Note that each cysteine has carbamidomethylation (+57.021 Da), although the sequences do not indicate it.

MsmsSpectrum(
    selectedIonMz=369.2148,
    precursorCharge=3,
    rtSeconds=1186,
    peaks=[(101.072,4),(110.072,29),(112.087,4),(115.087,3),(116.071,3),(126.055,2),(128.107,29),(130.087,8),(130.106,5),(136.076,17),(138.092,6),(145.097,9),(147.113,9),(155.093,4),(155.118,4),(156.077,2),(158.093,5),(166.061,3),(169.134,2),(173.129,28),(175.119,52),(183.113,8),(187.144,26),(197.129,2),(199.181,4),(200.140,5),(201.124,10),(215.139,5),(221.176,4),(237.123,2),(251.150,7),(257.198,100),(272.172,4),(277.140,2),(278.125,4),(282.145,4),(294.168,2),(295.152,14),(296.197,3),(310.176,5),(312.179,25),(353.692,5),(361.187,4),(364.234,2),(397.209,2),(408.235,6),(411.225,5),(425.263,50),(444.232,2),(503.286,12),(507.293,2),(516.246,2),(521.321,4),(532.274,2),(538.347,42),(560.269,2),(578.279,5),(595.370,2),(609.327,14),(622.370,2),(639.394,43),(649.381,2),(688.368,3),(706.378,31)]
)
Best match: VTAKPPTTYK (99%)
Chemical formula: C51H84N12O15 | Theoretical neutral mass: 1104.6179 Da | Error: +4.2 ppm | Share of listed intensity explained: 21% | Neutral mass: 1104.623 Da
Peaks accounted for:
m/z 706.378: y6
m/z 173.129: a2
m/z 136.076: Imm-Y
m/z 609.327: y5
m/z 201.124: b2
m/z 147.113: y1
m/z 183.113: b2-H2O
m/z 130.087: y1-NH3
m/z 310.176: y2
m/z 411.225: y3
m/z 353.692: y6²⁺
m/z 688.368: y6-H2O
m/z 397.209: int(PPTT)
m/z 560.269: int(PPTTY)

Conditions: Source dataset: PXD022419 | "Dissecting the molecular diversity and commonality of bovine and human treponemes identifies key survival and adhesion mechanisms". Sample details: material: cell pellet. Proteolysis was carried out with trypsin. For these measurements the instrument was Q Exactive.